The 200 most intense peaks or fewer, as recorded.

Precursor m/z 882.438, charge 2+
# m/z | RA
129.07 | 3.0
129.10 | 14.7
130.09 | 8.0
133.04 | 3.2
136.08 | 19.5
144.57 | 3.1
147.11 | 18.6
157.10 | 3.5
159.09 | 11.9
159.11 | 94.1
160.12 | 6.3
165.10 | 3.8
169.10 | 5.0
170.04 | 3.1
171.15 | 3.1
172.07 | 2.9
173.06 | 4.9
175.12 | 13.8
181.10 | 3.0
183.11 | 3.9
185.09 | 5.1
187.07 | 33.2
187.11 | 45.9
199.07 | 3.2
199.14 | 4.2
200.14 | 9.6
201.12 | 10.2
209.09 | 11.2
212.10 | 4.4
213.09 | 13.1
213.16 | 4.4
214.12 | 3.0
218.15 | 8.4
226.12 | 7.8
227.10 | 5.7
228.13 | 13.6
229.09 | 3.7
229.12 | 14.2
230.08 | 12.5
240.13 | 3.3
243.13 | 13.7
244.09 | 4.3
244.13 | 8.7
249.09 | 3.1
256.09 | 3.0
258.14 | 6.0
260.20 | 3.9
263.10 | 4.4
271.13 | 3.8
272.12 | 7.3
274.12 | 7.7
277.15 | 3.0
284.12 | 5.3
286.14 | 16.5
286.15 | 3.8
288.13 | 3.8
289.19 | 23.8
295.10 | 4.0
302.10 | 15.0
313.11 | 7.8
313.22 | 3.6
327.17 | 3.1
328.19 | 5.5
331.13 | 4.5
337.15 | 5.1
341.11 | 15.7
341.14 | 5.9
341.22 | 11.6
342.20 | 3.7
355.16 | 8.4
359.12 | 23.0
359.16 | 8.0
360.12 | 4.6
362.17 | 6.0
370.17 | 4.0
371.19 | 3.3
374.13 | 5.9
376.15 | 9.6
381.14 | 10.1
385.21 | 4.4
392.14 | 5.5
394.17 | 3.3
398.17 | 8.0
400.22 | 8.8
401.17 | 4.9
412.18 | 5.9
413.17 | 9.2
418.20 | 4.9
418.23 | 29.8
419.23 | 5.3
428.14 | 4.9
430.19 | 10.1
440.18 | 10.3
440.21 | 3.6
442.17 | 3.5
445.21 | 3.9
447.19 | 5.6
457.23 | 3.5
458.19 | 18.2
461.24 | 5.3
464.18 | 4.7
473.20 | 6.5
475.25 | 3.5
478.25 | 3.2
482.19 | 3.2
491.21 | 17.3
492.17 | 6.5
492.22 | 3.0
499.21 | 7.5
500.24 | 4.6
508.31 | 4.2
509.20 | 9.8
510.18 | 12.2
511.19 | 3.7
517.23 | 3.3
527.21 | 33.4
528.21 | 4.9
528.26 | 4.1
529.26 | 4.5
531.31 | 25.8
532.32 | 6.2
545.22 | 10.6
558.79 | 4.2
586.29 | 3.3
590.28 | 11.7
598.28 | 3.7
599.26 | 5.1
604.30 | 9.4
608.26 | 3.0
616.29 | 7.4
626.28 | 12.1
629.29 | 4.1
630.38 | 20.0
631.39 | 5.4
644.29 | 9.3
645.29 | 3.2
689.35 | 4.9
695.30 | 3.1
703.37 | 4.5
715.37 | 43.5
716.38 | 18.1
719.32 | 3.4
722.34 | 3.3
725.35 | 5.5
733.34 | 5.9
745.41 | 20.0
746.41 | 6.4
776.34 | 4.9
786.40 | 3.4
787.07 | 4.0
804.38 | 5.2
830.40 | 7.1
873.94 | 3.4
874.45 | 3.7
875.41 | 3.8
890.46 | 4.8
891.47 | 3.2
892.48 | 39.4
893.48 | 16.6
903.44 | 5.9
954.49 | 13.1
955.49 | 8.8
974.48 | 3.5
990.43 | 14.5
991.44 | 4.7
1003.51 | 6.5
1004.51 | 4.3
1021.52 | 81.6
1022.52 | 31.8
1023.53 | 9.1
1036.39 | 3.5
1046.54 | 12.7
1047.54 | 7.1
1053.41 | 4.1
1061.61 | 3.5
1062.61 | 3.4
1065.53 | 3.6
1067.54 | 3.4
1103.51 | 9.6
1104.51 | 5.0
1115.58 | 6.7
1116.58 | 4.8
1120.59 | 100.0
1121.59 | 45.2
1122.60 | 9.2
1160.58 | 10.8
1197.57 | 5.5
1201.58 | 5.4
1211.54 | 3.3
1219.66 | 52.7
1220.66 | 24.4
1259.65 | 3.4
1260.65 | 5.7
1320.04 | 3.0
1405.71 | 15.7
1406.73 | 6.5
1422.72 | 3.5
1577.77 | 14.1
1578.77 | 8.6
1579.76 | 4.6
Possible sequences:
1. SVGDGEVVEFDVIEAAK: 99%
Modified residues: none
Explained intensity: 61%
Cleavages seen: 14 of 16
Observed mass: 1762.861 Da
Order not shown by the fragments: S1-V2, G5-E6
Ions assigned: y1-H2O (129.10), y1-NH3 (130.09), y1 (147.11), internal VG (157.10), a2 (159.11), a2 isotope (160.12), b2-H2O (169.10), internal VV-CO (171.15), internal GD (173.06), internal GE (187.07), b2 (187.11), internal VV (199.14), y2-H2O (200.14), y2-NH3 (201.12), internal VI (213.16), y2 (218.15), b3-H2O (226.12), internal EV (229.12), internal GDG (230.08), internal IE (243.13), b3 (244.13), internal FD (263.10), internal VGD (272.12), internal GEV (286.14), y3 (289.19), internal DGE (302.10), internal EVV (328.19), b4-H2O (341.14), internal VIE (342.20), internal GDGE (359.12), b4 (359.16), internal GDGE isotope (360.12), internal FDV (362.17), internal EFD-H2O (374.13), internal GEVV (385.21), internal EFD (392.14), b5-H2O (398.17), y4-H2O (400.22), internal DGEV (401.17), y4 (418.23), y4 isotope (419.23), internal EVVE (457.23), internal VVEF (475.25), internal VEFD (491.21), internal VEFD isotope (492.22), a6 (517.23), b6-H2O (527.21), b6-H2O isotope (528.21), y5 (531.31), y5 isotope (532.32), b6 (545.22), a7 (616.29), b7-H2O (626.28), y6 (630.38), y6 isotope (631.39), b7 (644.29), b7 isotope (645.29), y13^2+ (703.37), b8-H2O (725.35), y7 (745.41), y7 isotope (746.41), y8 (892.48), y8 isotope (893.48), y9-H2O (1003.51), y9-H2O isotope (1004.51), y9 (1021.52), y9 isotope (1022.52), y9 2nd isotope (1023.53), y10 (1120.59), y10 isotope (1121.59), y10 2nd isotope (1122.60), y11 (1219.66), y11 isotope (1220.66), y13 (1405.71), y15 (1577.77), y15 isotope (1578.77), y15 2nd isotope (1579.76)

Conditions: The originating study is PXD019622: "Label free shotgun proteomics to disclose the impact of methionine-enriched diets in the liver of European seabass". The sample was prepared from Dicentrarchus labrax. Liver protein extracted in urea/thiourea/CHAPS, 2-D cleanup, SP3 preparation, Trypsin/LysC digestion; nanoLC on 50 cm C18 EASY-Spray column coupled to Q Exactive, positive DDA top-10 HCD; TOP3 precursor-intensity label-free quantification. Sample details: material: liver; time: 85 days of feeding. Protease used: trypsin. The instrument in this experiment was Q Exactive.